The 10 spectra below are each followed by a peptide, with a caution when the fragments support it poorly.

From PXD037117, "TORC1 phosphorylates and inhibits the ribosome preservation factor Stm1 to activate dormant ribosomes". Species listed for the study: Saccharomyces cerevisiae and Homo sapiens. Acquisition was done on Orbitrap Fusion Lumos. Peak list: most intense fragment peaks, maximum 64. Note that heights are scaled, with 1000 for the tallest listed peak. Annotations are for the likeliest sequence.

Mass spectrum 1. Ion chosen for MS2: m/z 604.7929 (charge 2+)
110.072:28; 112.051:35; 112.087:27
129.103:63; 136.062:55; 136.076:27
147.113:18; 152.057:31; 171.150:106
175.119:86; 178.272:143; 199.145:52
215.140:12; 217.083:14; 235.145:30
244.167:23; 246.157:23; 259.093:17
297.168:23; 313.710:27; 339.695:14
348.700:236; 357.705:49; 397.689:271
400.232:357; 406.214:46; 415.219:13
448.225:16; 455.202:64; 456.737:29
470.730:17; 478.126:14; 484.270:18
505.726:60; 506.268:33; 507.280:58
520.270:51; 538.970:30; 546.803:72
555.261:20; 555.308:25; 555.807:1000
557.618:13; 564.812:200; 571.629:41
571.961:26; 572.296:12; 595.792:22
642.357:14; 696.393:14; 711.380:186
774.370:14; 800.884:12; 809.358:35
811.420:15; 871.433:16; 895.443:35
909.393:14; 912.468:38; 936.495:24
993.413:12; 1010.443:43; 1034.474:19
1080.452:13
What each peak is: {"175.119": "y1", "555.308": "y4", "642.357": "y5", "1034.474": "b8", "400.232": "b7-H3PO4²⁺", "936.495": "b8-H3PO4", "555.807": "parent-H3PO4²⁺", "595.792": "parent-H2O²⁺", "110.072": "imm H", "112.087": "imm R-NH3"}
Putative peptide: S[Phospho]RSRSRSHR
Estimated confidence: 50%
Other candidates: SRS[Phospho]RSRSHR, probability 30%; SRSRS[Phospho]RSHR, probability 15%
These differ only in where the modification sits.

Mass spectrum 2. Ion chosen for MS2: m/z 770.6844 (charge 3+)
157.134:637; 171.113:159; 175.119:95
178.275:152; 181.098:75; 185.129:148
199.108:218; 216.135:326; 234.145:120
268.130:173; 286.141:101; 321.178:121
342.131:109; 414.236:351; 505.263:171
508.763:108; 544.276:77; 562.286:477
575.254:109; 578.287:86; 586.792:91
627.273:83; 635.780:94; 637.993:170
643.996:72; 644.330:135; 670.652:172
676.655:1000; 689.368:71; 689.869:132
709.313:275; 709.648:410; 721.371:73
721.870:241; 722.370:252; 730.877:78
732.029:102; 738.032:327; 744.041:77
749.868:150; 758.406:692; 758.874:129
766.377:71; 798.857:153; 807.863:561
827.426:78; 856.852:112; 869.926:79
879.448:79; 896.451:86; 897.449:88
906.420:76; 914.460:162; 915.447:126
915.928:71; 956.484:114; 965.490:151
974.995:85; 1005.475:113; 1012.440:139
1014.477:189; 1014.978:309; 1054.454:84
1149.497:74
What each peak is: {"234.145": "y2", "321.178": "y3", "505.263": "y5", "562.286": "y6", "758.406": "y8", "1012.440": "y10", "1149.497": "y11", "575.254": "y11²⁺", "856.852": "y16²⁺", "709.313": "y20³⁺", "185.129": "b2", "216.135": "y2-H2O", "544.276": "y6-H2O", "644.330": "y7-NH3", "827.426": "y9-H3PO4", "914.460": "y10-H3PO4", "807.863": "y16-H3PO4²⁺", "1014.477": "y20-H3PO4²⁺", "1054.454": "y20-H2O²⁺", "157.134": "a2", "738.032": "parent-H3PO4³⁺", "171.113": "internal PT-CO", "181.098": "internal PT-H2O", "199.108": "internal PT", "268.130": "internal PTS-H2O", "286.141": "internal PTS", "414.236": "internal PTSK", "709.648": "y20³⁺ M+1", "1014.978": "y20-H3PO4²⁺ M+1"}
Putative peptide: ALPTSKPEGS[Phospho]LHSS[Phospho]PVGPSSSK
Estimated confidence: 90%
Other candidates: ALPTSKPEGS[Phospho]LHS[Phospho]SPVGPSSSK, probability 5%
These differ only in where the modification sits.
Elemental formula: C92H154N26O39P2
Calculated mass: 2309.0342 Da

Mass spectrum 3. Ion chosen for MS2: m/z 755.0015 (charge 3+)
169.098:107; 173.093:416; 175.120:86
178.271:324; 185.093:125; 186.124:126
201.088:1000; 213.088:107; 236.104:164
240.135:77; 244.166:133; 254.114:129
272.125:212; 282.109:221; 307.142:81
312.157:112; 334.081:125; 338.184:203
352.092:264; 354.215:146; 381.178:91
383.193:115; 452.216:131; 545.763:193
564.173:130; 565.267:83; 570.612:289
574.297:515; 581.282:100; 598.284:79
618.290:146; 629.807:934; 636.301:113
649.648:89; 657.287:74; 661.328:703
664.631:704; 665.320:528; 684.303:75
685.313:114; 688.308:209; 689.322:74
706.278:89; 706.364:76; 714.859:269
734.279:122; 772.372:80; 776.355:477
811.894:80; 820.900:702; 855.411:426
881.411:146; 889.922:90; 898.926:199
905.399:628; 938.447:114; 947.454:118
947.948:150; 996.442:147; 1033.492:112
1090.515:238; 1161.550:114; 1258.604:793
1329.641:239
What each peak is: {"175.120": "y1", "574.297": "y6", "661.328": "y7", "776.355": "y8", "905.399": "y9", "1033.492": "y10", "1090.515": "y11", "545.763": "y11²⁺", "1161.550": "y12", "581.282": "y12²⁺", "1258.604": "y13", "629.807": "y13²⁺", "1329.641": "y14", "665.320": "y14²⁺", "714.859": "y15²⁺", "772.372": "y16²⁺", "820.900": "y17²⁺", "996.442": "y20²⁺", "664.631": "y20³⁺", "688.308": "y21³⁺", "201.088": "b2", "272.125": "b3", "811.894": "y17-H2O²⁺", "855.411": "y18-H3PO4²⁺", "898.926": "y19-H3PO4²⁺", "947.454": "y20-H3PO4²⁺", "254.114": "b3-H2O", "173.093": "a2", "169.098": "internal AP", "185.093": "internal PS", "186.124": "internal GK", "213.088": "internal PD", "240.135": "internal APA", "312.157": "internal PDV", "334.081": "internal PSS[Phospho]-H2O", "352.092": "internal PSS[Phospho]", "354.215": "internal PAGK", "383.193": "internal PDVA", "564.173": "internal PSS[Phospho]PD", "598.284": "internal PAGKED", "947.948": "y20-H3PO4²⁺ M+1"}
Putative peptide: AEAPSS[Phospho]PDVAPAGKEDSPSASGR
Estimated confidence: 98%
Other candidates: -
Elemental formula: C89H144N27O40P
Calculated mass: 2261.9801 Da

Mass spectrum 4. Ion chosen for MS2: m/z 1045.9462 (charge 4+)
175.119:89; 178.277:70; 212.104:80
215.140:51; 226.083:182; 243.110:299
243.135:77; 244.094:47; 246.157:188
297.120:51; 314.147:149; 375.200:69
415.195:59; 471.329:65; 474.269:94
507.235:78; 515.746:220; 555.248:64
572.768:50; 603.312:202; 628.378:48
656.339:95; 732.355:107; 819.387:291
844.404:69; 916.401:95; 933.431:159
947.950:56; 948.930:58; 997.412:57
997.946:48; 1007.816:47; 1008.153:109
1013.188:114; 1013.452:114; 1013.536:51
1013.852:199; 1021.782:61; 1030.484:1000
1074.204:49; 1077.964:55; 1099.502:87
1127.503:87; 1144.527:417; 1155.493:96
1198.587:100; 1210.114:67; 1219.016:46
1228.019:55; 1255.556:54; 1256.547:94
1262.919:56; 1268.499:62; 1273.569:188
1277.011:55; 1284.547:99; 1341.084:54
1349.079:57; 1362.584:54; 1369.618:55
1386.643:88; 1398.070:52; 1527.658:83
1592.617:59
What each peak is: {"175.119": "y1", "246.157": "y2", "375.200": "y3", "474.269": "y4", "603.312": "y5", "732.355": "y6", "819.387": "y7", "933.431": "y8", "1030.484": "y9", "515.746": "y9²⁺", "1144.527": "y10", "572.768": "y10²⁺", "1273.569": "y11", "1386.643": "y12", "243.110": "b2", "314.147": "b3", "415.195": "b4", "1362.584": "b13", "1277.011": "b23²⁺", "1398.070": "b25²⁺", "916.401": "y8-NH3", "1013.452": "y9-NH3", "507.235": "y9-NH3²⁺", "1127.503": "y10-NH3", "1255.556": "y11-H2O", "1256.547": "y11-NH3", "1369.618": "y12-NH3", "226.083": "b2-NH3", "297.120": "b3-NH3", "1228.019": "b23-H3PO4²⁺", "1268.499": "b23-NH3²⁺", "1284.547": "b24-H3PO4²⁺", "1349.079": "b25-H3PO4²⁺", "212.104": "internal NP", "215.140": "internal TI", "243.135": "internal IE", "244.094": "internal DQ"}
Putative peptide: NQATSATSEKDNDDDQS[Phospho]DKGTYTIELENPNSEEVEAR
Estimated confidence: 45%
Other candidates: NQATSATSEKDNDDDQSDKGT[Phospho]YTIELENPNSEEVEAR, probability 20%; NQATSATS[Phospho]EKDNDDDQSDKGTYTIELENPNSEEVEAR, probability 10%; NQATS[Phospho]ATSEKDNDDDQSDKGTYTIELENPNSEEVEAR, probability 10%
These differ only in where the modification sits.

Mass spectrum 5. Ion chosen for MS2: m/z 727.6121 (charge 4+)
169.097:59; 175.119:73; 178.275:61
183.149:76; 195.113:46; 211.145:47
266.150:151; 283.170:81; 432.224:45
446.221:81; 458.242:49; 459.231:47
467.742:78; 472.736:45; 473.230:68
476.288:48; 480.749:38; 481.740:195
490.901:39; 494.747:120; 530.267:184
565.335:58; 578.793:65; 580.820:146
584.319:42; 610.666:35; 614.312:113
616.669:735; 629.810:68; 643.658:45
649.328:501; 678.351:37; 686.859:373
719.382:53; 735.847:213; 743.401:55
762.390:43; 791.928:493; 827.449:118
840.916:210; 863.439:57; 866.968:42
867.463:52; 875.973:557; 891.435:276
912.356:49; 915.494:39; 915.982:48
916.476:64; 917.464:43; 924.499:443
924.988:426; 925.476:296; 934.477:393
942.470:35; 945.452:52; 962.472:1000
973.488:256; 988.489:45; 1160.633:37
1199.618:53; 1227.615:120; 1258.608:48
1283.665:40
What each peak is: no ion series assigned
Putative peptide: not identified

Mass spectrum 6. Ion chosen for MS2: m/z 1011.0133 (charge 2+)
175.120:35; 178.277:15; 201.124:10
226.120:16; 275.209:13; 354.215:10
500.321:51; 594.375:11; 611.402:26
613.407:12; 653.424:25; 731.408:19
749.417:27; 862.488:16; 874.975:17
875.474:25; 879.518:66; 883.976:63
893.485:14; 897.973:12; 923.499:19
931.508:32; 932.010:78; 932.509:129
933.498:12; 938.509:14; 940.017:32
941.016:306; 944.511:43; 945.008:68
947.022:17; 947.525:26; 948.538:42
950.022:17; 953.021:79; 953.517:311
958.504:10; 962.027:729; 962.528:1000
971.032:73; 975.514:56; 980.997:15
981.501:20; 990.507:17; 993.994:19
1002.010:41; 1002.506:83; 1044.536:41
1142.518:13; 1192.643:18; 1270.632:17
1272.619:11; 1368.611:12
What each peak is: no ion series assigned
Putative peptide: none found

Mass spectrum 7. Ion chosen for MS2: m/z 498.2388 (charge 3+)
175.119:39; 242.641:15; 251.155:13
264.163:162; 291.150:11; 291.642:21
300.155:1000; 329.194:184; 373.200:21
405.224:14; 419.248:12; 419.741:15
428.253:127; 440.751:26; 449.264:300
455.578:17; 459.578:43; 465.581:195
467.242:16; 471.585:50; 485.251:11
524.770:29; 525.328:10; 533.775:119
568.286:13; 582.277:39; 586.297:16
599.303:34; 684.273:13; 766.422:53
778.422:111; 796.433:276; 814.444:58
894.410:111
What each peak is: {"175.119": "y1", "329.194": "y3", "684.273": "y6", "894.410": "y8", "242.641": "b4²⁺", "599.303": "b5", "300.155": "b5²⁺", "405.224": "b7²⁺", "485.251": "y5-H3PO4", "586.297": "y6-H3PO4", "796.433": "y8-H3PO4", "582.277": "b5-NH3", "291.150": "b5-H2O²⁺", "291.642": "b5-NH3²⁺", "533.775": "b10-H3PO4²⁺", "465.581": "parent-H3PO4³⁺"}
Putative peptide: RRGNDPLTSS[Phospho]PGR
Estimated confidence: 90%
Other candidates: RRGNDPLTS[Phospho]SPGR, probability 10%
These differ only in where the modification sits.
Elemental formula: C56H98N23O23P
Calculated mass: 1491.6944 Da

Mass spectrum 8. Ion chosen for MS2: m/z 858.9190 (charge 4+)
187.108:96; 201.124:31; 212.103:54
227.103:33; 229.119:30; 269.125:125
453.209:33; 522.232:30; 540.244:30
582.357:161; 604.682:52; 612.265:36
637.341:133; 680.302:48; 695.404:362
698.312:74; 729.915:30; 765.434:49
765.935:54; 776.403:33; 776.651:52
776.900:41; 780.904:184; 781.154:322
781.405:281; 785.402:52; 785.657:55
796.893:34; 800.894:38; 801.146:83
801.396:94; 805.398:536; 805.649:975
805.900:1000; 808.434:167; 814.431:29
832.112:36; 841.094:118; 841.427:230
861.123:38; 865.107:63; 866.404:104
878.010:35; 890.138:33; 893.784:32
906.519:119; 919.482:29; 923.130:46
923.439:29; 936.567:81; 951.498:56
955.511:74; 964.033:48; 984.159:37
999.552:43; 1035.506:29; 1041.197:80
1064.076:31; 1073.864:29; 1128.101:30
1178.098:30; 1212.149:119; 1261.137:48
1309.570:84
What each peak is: no ion series assigned
Putative peptide: unassigned

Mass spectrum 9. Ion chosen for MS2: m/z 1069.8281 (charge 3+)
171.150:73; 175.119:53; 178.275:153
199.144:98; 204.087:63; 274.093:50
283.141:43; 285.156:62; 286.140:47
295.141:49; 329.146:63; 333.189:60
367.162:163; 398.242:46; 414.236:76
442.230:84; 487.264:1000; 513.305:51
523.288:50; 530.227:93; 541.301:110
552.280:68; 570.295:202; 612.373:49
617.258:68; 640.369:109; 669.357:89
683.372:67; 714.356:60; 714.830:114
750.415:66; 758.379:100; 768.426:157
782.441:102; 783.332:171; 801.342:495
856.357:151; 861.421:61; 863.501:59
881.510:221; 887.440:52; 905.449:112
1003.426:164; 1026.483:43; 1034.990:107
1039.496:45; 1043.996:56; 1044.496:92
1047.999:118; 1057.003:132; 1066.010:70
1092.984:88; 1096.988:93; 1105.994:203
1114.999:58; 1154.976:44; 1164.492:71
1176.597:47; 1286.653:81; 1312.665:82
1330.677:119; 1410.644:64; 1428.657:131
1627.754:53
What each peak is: no ion series assigned
Putative peptide: unassigned

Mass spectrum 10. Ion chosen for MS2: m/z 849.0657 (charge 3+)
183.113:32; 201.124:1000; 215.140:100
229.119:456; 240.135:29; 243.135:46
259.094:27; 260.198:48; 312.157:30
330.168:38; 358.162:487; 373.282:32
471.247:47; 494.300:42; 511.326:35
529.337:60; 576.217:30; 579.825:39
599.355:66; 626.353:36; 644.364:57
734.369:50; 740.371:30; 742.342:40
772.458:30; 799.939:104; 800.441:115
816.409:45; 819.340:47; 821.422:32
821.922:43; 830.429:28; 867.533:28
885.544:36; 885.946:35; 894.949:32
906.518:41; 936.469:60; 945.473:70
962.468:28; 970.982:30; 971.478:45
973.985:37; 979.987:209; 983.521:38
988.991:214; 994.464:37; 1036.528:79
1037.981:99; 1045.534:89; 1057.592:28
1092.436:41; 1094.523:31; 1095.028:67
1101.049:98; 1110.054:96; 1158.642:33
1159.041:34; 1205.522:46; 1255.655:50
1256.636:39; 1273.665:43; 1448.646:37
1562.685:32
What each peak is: {"260.198": "y2", "373.282": "y3", "742.342": "y6", "983.521": "y8", "994.464": "y17²⁺", "1037.981": "y18²⁺", "1094.523": "y19²⁺", "1159.041": "y20²⁺", "229.119": "b2", "358.162": "b3", "471.247": "b4", "1562.685": "b14", "529.337": "y5-H3PO4", "644.364": "y6-H3PO4", "772.458": "y7-H3PO4", "885.544": "y8-H3PO4", "1057.592": "y10-H3PO4", "1158.642": "y11-H3PO4", "579.825": "y11-H3PO4²⁺", "1273.665": "y12-H3PO4", "830.429": "y15-H3PO4²⁺", "894.949": "y16-H3PO4²⁺", "945.473": "y17-H3PO4²⁺", "988.991": "y18-H3PO4²⁺", "1045.534": "y19-H3PO4²⁺", "1110.054": "y20-H3PO4²⁺", "201.124": "a2", "330.168": "a3", "816.409": "parent-H3PO4³⁺", "215.140": "internal IE-CO", "243.135": "internal IE", "259.094": "internal EE", "1095.028": "y19²⁺ M+1"}
Putative peptide: DIEISTEEEKDTGDLKDSS[Phospho]LLK
Estimated confidence: 55%
Other candidates: DIEISTEEEKDTGDLKDS[Phospho]SLLK, probability 45%
These differ only in where the modification sits.